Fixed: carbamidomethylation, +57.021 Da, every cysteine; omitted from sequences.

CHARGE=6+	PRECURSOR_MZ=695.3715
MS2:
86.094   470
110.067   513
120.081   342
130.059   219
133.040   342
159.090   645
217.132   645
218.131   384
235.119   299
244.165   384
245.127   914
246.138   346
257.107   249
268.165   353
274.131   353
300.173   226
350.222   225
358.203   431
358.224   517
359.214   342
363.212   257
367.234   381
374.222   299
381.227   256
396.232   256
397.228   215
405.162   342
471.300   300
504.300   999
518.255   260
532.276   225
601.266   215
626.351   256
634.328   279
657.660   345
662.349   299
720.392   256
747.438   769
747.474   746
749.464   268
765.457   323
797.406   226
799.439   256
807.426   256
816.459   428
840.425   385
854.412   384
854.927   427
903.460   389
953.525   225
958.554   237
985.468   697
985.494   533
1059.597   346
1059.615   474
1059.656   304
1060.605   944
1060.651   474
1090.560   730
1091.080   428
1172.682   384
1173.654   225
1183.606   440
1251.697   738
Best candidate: CLQQALHTFQNDIHVYPIWLCPFILPSQPGLVHPK 0.60
Precursor neutral mass: 4166.185 Da
Matched peaks:
| m/z | ion |
|---|---|
| 86.094 | immonium L/I |
| 120.081 | immonium F |
| 159.090 | immonium W |
| 244.165 | y2 |
| 363.212 | y3-H2O |
| 374.222 | y7++ |
| 381.227 | y3 |
| 601.266 | b5 |
| 747.438 | y7 |
| 765.457 | y14++ |
| 1059.597 | y10 |
| 1172.682 | y11 |

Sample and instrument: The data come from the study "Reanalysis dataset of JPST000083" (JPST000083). This sample is of Homo sapiens origin. Sample conditions: strain: 414C2 induced pluripotent stem cell line; material: cells. The peptides result from digestion with trypsin. Acquisition was done on TripleTOF 5600.